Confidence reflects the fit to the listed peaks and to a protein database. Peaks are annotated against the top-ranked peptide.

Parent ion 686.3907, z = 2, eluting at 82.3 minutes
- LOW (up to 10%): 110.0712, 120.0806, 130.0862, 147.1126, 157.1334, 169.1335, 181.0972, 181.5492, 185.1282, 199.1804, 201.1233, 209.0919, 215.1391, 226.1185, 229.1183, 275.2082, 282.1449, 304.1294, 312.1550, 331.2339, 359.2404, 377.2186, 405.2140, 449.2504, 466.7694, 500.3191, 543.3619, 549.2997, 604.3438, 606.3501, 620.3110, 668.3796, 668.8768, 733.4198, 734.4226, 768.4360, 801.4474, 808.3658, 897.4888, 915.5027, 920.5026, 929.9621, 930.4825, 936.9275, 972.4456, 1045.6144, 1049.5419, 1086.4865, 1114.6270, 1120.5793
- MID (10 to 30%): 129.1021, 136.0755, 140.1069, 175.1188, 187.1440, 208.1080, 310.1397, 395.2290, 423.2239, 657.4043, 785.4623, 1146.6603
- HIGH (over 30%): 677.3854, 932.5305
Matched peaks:
mz,ion
120.0806,imm. F
175.1188,y1
187.1440,internal-TI-CO
208.1080,b2-H2O
209.0919,b2-NH3
215.1391,internal-TI
226.1185,b2
310.1397,b3-NH3
359.2404,y2
423.2239,b4-NH3
466.7694,y6^2
543.3619,y3
657.4043,y4
677.3854,p-H2O^2
768.4360,y5-NH3
785.4623,y5
915.5027,y6-NH3
932.5305,y6
1045.6144,y7
1146.6603,y8
Sequences that fit:
1. QPTIFQNK(prop)K(prop)R, probability 90%
Modified residues: propionylation on K8 and propionylation on K9 | Calculated mass: 1370.7670 Da | Precursor mass error: -0.1 ppm | Protein: Small ribosomal subunit protein uS17 (RPS11, P62280) | Position in protein: 13-22 | Stretches of unproven order: Q1-P2

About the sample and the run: The study's record names Escherichia coli and Homo sapiens. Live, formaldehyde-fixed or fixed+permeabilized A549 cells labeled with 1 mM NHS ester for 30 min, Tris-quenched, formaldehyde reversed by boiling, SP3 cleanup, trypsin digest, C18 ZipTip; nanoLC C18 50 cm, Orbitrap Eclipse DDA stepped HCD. Recorded for this sample: strain: A549; material: cells; treatment: 4% formaldehyde fixation; dose: 1 mM labeling reagent; time: 30 min labeling; medium: Ham's F-12K with 10% FBS. Proteins were cut into peptides with trypsin. Acquisition: HCD on Orbitrap Eclipse.